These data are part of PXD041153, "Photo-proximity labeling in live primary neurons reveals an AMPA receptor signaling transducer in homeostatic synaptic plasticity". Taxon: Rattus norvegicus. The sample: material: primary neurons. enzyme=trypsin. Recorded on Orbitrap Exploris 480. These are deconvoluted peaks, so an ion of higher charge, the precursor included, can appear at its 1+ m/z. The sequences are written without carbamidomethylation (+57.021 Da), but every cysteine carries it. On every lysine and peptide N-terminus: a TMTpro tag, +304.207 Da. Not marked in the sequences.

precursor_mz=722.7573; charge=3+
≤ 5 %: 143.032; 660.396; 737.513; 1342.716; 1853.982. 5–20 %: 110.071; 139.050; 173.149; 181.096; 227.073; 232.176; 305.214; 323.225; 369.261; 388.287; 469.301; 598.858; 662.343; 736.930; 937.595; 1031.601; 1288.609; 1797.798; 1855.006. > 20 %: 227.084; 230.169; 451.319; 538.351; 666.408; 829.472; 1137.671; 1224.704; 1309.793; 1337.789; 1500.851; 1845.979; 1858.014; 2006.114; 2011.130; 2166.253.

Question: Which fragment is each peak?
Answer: 451.319 (y1+) | 538.351 (y2+) | 666.408 (y3+) | 829.472 (y4+) | 737.513 (b1+) | 369.261 (b1++) | 937.595 (b3+) | 469.301 (b3++) | 1137.671 (b5+) | 1224.704 (b6+) | 1337.789 (b7+) | 1500.851 (b8+) | 660.396 (b7-H2O++) | 1309.793 (a7+) | 2166.253 (p+) | 305.214 (intact tag)

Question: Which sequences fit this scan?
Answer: KAEAESLYQSK - 99%

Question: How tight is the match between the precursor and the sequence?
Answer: Calculation gives m/z 722.7577, hence an error of -0.6 ppm.

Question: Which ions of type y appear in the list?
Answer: y1, y2, y3 and y4.

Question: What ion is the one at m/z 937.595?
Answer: At m/z 937.595: b3+, corresponding to the first 3 residues (KAE), charge 1+.